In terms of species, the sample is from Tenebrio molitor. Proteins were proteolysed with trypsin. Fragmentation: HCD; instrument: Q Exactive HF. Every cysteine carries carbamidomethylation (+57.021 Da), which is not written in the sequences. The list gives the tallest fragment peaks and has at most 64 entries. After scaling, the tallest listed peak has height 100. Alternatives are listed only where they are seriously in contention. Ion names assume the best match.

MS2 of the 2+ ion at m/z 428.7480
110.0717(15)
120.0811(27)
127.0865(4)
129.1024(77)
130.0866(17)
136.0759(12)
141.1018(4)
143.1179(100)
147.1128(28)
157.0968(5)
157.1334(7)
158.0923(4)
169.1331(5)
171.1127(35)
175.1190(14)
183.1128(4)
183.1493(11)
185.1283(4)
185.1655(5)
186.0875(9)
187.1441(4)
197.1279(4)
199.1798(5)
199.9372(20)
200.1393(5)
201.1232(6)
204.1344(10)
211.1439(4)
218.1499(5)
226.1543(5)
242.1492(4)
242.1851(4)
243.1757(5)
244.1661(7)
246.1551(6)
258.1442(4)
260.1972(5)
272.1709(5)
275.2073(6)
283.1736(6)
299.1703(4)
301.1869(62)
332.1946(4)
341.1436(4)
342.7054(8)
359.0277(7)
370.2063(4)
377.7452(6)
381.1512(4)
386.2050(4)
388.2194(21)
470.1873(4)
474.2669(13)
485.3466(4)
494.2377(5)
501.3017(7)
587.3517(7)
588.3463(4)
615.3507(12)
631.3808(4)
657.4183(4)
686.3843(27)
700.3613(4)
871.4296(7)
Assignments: {"a2": 143.12, "y1-H2O": 129.10, "y3": 301.19, "b2": 171.11, "y1": 147.11, "y7": 686.38, "y4": 388.22, "y1-NH3": 130.09, "y6": 615.35, "y2": 204.13, "int. AN": 186.09, "int. LA-CO": 157.13, "y5": 501.30, "int. LS": 201.12, "int. ANLS": 386.21, "int. LS-H2O": 183.11, "int. LA": 185.13, "y6-H2O²⁺": 299.17, "int. AN-CO": 158.09, "b3": 242.15, "y4-H2O": 370.21}
Call: GLANLSPGK (confidence 99%)
Elemental formula: C37H65N11O12; Calculated monoisotopic mass: 855.4814 Da; Error: +0.0 ppm; Share of listed intensity explained: 61%; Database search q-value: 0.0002; Protein's organism: Tenebrio molitor; Precursor neutral mass: 855.481 Da; Order not shown by the fragments: G1-L2